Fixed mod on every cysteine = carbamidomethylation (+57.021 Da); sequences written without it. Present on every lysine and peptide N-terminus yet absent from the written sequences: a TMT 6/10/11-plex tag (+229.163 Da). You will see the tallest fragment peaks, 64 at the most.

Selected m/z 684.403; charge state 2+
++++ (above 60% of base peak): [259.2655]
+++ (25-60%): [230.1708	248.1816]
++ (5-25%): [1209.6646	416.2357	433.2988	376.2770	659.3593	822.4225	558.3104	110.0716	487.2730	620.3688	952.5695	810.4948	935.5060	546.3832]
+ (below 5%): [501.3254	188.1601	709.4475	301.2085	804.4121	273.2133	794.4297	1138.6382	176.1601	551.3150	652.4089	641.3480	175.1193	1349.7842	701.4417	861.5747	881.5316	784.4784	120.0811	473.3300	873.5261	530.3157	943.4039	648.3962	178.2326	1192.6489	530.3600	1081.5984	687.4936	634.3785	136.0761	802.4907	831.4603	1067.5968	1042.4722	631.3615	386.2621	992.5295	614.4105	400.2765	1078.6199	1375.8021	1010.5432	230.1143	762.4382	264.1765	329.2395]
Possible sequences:
* ADAATYIGK [0.99]
Backbone bonds with an ion: 8 of 8
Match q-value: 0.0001
Source protein: GTPase HflX (hflX, P94478)
Residues: 55-63
Species: Bacillus subtilis
Residues the ladder does not order: none
Identified fragments: 136.0761 [imm Y] | 230.1708 [cleaved tag] | 273.2133 [a1] | 301.2085 [b1] | 376.2770 [y1] | 416.2357 [b2] | 433.2988 [y2] | 487.2730 [b3] | 530.3157 [a4] | 546.3832 [y3] | 558.3104 [b4] | 631.3615 [a5] | 641.3480 [b5-H2O] | 659.3593 [b5] | 709.4475 [y4] | 794.4297 [a6] | 804.4121 [b6-H2O] | 810.4948 [y5] | 822.4225 [b6] | 881.5316 [y6] | 935.5060 [b7] | 952.5695 [y7] | 992.5295 [b8] | 1067.5968 [y8]

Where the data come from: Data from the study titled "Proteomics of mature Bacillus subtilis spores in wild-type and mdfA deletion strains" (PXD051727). The biological material was derived from Bacillus subtilis PY79. Recorded for this sample: strain: PY79; material: mature spores; extract: high pH reversed-phase peptide fraction; fraction: 4. Proteolytic enzyme: trypsin. Acquired on Orbitrap Fusion.